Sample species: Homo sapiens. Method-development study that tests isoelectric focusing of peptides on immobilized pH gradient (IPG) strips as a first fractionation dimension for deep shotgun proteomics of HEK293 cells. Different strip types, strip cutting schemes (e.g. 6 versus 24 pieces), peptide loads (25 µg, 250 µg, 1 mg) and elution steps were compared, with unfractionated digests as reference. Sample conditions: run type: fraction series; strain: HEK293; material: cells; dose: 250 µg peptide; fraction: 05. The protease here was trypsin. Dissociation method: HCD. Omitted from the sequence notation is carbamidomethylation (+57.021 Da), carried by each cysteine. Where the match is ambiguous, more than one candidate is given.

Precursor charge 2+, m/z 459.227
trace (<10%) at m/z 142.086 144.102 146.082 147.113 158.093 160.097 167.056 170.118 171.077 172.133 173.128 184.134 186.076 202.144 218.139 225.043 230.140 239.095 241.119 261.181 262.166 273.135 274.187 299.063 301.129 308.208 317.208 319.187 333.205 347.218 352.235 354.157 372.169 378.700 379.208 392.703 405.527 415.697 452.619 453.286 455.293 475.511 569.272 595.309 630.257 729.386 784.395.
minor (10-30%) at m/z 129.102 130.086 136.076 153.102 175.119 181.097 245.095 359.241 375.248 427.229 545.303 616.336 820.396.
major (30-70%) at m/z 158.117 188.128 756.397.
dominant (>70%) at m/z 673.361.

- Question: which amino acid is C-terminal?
  R = arginine.

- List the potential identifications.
  PM(+15.99)GAGEALR, probability 99%

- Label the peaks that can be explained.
  673.361	y7
756.397	y8-CH4SO
820.396	y8
427.229	precursor-CH4SO(2+)
181.097	b2-CH4SO
545.303	y5
245.095	b2
175.119	y1
616.336	y6
359.241	y3
158.093	y1-NH3
630.257	b7

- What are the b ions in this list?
  b2 and b7.